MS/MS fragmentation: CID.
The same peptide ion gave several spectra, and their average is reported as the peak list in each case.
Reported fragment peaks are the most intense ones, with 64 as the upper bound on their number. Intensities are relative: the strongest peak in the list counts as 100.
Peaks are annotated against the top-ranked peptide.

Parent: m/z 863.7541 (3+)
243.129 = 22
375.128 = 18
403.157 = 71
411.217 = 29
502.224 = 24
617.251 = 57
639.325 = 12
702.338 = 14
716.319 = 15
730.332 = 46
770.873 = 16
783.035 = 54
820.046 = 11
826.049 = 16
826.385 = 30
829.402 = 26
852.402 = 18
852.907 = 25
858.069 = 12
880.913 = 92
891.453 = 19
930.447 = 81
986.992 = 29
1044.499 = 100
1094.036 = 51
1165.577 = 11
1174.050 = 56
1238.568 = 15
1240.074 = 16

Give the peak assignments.
891.453: y_9
770.873: y_14++
852.402: y_15++ +Y
880.913: y_16++ +G
930.447: y_17++ +V
986.992: y_18++ +I
1044.499: y_19++ +D
1094.036: y_20++ +V
1174.050: y_21++ +C[+57.0215]
783.035: y_21+++
1238.568: y_22++ +E
826.049: y_22+++
243.129: b_2 +IE
403.157: b_3 +C[+57.0215]
502.224: b_4 +V
617.251: b_5 +D
730.332: b_6 +I
829.402: b_7 +V
702.338: a_6
858.069: precursor-NH3+++
375.128: internal-C[+57.0215]VD
826.385: y_22+++ M+1
852.907: y_15++ M+1

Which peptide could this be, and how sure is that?
IEC[+57.0215]VDIVGYFIDHHGTEVGGLMK
Match confidence: 0.99
Alternative assignments: none close